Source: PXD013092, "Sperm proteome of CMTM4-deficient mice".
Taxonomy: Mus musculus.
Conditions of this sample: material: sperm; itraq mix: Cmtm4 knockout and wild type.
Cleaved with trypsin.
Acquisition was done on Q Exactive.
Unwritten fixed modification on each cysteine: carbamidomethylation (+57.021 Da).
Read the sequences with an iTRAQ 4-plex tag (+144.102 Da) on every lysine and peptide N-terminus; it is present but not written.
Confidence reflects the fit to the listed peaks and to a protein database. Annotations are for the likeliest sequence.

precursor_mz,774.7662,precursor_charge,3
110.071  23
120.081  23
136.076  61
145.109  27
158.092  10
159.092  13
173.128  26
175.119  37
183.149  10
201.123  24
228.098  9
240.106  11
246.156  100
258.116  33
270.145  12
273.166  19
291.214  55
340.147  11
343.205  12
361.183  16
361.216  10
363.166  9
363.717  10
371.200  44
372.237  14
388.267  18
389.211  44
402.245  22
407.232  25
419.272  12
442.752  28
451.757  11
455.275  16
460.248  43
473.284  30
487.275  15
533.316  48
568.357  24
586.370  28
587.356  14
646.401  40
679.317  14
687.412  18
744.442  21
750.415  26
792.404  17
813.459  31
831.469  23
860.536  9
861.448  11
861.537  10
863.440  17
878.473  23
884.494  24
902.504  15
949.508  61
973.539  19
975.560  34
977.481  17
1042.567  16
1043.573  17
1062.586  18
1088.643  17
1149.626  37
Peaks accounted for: 136.076 (imm. Y); 145.109 (cleaved tag); 158.092 (y1-NH3); 173.128 (internal VT-CO); 175.119 (y1); 201.123 (internal VT); 246.156 (y2); 273.166 (b1); 361.183 (y3); 363.166 (internal AQY); 372.237 (b2); 455.275 (b3-H2O); 473.284 (b3); 568.357 (b4-H2O); 586.370 (b4); 587.356 (y5); 687.412 (b5); 744.442 (b6); 750.415 (y6); 813.459 (b7-H2O); 831.469 (b7); 861.448 (y7-NH3); 878.473 (y7); 884.494 (b8-H2O); 902.504 (b8); 949.508 (y8); 973.539 (b9); 1042.567 (b10-H2O); 1043.573 (b10-H2O M+1); 1062.586 (y9); 1149.626 (y10)
Rank 1: QVTITGSAASISLAQYLIN(deam)AR
ID confidence: near certain
Other candidates: n/a
Calculated mass: 2321.2713 Da
Intensity explained: 53%
Cleavages seen: 18 of 20
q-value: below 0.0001
Species: Mus musculus
Observed mass: 2321.277 Da
Order not fixed by the main ion series: S10-I11